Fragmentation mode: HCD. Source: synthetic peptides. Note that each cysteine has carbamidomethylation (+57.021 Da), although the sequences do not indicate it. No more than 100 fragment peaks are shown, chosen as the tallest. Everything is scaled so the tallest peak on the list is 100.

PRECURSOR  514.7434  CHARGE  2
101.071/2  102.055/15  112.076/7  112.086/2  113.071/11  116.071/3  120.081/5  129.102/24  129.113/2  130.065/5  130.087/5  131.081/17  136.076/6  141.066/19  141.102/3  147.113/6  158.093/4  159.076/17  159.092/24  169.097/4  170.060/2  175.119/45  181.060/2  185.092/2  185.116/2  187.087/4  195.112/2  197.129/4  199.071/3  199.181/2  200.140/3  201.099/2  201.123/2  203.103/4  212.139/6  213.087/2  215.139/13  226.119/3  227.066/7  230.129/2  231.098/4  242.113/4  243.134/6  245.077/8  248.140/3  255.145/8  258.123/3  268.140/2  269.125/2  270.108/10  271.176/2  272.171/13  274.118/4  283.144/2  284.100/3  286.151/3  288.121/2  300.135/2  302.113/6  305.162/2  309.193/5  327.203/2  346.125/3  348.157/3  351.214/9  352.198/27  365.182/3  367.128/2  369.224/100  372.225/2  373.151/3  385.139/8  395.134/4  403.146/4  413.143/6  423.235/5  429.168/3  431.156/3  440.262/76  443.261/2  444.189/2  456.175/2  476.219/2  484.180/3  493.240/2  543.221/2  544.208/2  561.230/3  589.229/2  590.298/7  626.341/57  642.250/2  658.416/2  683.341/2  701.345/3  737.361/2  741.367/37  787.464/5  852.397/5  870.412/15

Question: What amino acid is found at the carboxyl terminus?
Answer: Arginine (R)

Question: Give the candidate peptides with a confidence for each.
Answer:
* GTEDWAPPR	very high, 99%

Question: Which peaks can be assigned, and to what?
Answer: {"immonium E": 102.06, "immonium R-NH3": 112.09, "immonium R": 129.11, "a2": 131.08, "b2-H2O": 141.07, "AP-CO internal": 141.10, "y1-NH3": 158.09, "b2": 159.08, "immonium W": 159.09, "AP internal": 169.10, "y1": 175.12, "PP internal": 195.11, "TE-CO internal": 203.10, "TE-H2O internal": 213.09, "ED-H2O internal": 227.07, "WA-CO internal": 230.13, "TE internal": 231.10, "ED internal": 245.08, "y2-NH3": 255.15, "WA internal": 258.12, "b3-H2O": 270.11, "y2": 272.17, "DW-CO internal": 274.12, "b3": 288.12, "DW internal": 302.11, "y5-NH3++": 305.16, "TED internal": 346.13, "y3-H2O": 351.21, "y3-NH3": 352.20, "y3": 369.22, "DWA internal": 373.15, "b4-H2O": 385.14, "b4": 403.15, "EDW-H2O internal": 413.14, "y4-NH3": 423.24, "EDW internal": 431.16, "y4": 440.26, "a5": 561.23, "b5": 589.23, "y5": 626.34, "b6-H2O": 642.25, "y6": 741.37, "y7-H2O": 852.40, "y7": 870.41}

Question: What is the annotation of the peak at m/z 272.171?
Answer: The peak at m/z 272.171 comes from y2, that is, the last 2 residues (PR), charge 1+.

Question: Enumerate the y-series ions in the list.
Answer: y1, y2, y3, y4, y5, y6 and y7.